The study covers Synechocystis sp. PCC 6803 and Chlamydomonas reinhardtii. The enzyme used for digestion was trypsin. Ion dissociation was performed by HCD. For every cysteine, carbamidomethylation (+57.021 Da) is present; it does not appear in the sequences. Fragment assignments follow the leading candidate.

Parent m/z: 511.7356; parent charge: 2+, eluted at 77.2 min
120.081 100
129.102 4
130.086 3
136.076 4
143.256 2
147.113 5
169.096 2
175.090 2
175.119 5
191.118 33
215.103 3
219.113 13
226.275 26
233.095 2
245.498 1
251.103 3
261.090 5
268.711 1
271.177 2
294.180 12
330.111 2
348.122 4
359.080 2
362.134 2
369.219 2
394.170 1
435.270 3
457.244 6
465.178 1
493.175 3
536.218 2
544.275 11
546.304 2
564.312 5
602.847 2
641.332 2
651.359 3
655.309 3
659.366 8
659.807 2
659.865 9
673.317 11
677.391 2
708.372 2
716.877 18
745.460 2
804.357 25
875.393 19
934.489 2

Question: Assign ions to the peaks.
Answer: 120.081 -> imm. F, 129.102 -> y1-H2O, 130.086 -> y1-NH3, 136.076 -> imm. Y, 147.113 -> y1, 191.118 -> a2, 219.113 -> b2, 233.095 -> int(ME-CO), 251.103 -> int(SY), 261.090 -> int(ME), 294.180 -> y2, 330.111 -> int(MES-H2O), 348.122 -> int(MES), 394.170 -> y6-NH3(2+), 457.244 -> y3, 544.275 -> y4, 655.309 -> y5-H2O, 673.317 -> y5, 804.357 -> y6, 875.393 -> y7

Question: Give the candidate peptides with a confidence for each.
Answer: FAMESYFK (near certain)

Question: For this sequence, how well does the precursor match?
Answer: The calculated m/z equals 511.7362; accordingly, the error equals -1.2 ppm.